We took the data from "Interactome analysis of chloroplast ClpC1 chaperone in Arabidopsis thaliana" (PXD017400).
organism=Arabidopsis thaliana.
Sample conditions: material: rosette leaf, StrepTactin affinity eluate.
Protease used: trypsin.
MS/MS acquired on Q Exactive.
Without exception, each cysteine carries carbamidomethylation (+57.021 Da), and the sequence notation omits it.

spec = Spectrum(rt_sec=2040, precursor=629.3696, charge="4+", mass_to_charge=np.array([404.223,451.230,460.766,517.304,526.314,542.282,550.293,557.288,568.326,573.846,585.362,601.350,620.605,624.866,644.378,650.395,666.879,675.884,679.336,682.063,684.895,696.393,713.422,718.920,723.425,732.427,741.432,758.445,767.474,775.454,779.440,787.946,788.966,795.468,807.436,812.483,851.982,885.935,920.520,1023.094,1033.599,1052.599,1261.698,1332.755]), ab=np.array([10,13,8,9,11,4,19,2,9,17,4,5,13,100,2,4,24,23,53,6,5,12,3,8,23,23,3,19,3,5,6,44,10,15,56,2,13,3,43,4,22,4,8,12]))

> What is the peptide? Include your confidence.
QLTKLEVKEIADILLKEVFER (very strong)

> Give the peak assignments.
precursor-18^4	624.87
y6	807.44
y5	679.34
y13^2	787.95
y7	920.52
y11^2	666.88
b12-18^2	675.88
y12^2	723.43
b13-18^2	732.43
y8	1033.60
y19^3	758.45
y4	550.29
y9^2	573.85
b7-17	795.47
y3	451.23
y14^2	851.98
y11	1332.76
b6-17	696.39
b9-18^2	526.31
y6^2	404.22
b14-18^2	788.97
y14^3	568.33
y8^2	517.30
y7^2	460.77
y10	1261.70
y17^3	682.06
y13-17^2	779.44
y15^3	601.35
b12^2	684.90
b9-17	1052.60
b13^2	741.43
b6	713.42
b7	812.48
y16^3	644.38

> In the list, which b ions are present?
b6, b7, b12 and b13.

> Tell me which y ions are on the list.
y3, y4, y5, y6, y7, y8, y9, y10, y11, y12, y13, y14, y15, y16, y17 and y19.

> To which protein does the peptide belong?
Chaperone protein ClpC1, chloroplastic (CLPC1, Q9FI56), residues 816 to 836 (other genes whose proteins hold it: 1).